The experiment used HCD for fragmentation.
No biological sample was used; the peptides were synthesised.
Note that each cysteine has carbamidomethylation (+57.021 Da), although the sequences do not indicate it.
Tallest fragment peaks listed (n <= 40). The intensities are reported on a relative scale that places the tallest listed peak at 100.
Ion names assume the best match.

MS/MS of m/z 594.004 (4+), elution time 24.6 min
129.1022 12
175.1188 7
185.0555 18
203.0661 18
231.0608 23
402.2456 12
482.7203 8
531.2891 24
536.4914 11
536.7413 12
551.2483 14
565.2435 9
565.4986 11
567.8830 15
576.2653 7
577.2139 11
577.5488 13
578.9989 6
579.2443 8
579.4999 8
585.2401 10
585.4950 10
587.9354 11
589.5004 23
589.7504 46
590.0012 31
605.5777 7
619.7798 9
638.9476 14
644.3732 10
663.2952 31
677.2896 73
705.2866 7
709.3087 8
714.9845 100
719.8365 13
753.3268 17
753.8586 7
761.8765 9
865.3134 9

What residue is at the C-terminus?
Arginine (R).

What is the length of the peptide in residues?
It contains 18 residues.

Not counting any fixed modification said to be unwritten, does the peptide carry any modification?
No, none to report.

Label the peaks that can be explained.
{"y1": 175.1188, "y3": 402.2456, "y4": 531.2891, "y5": 644.3732, "y7 2+": 482.7203, "y8 2+": 551.2483, "y9 2+": 619.7798, "y10 2+": 663.2952, "y11 2+": 719.8365, "y14 3+": 638.9476, "y15 3+": 677.2896, "y16 3+": 714.9845, "y16 4+": 536.4914, "y17 3+": 753.3268, "y17 4+": 565.2435, "b2": 231.0608, "b11 2+": 705.2866, "b13 2+": 865.3134, "b13 3+": 577.2139, "a2": 203.0661, "p-H2O 4+": 589.5004, "p-NH3 4+": 589.7504, "y16 4+ isotope": 536.7413, "y17 4+ isotope": 565.4986, "b13 3+ isotope": 577.5488, "p-NH3 4+ isotope": 590.0012}

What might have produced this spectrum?
DDLDRCCLSHHCCLEQVR, probability 99%